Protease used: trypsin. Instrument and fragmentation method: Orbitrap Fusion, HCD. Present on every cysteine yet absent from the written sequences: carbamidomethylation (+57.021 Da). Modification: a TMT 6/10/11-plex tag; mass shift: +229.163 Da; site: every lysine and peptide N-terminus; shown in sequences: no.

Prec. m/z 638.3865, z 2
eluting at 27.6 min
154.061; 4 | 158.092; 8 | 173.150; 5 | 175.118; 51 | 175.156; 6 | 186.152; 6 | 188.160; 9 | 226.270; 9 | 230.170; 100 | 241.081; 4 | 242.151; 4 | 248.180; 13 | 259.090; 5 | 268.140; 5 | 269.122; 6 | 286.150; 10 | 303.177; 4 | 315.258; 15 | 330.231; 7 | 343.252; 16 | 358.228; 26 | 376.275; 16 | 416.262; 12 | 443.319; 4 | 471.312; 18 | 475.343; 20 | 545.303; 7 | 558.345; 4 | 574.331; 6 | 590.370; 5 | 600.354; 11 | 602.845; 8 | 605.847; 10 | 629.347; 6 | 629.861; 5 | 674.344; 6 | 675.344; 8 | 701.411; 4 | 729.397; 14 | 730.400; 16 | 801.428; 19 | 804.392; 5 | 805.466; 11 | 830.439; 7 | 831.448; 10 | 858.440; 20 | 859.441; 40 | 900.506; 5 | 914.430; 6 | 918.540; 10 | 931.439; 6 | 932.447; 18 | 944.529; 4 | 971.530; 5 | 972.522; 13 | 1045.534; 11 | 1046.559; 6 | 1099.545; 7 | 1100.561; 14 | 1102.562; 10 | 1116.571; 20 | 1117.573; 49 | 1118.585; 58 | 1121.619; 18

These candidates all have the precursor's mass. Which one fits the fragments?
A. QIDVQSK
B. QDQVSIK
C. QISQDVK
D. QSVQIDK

Option: C; peptide: QISQDVK.

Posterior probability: 99%
Fragment assignments: 230.170 cleaved tag | 330.231 a_1 | 358.228 b_1 | 376.275 y_1 | 443.319 a_2 | 471.312 b_2 | 475.343 y_2 | 558.345 b_3 | 590.370 y_3 | 801.428 b_5 | 805.466 y_5 | 918.540 y_6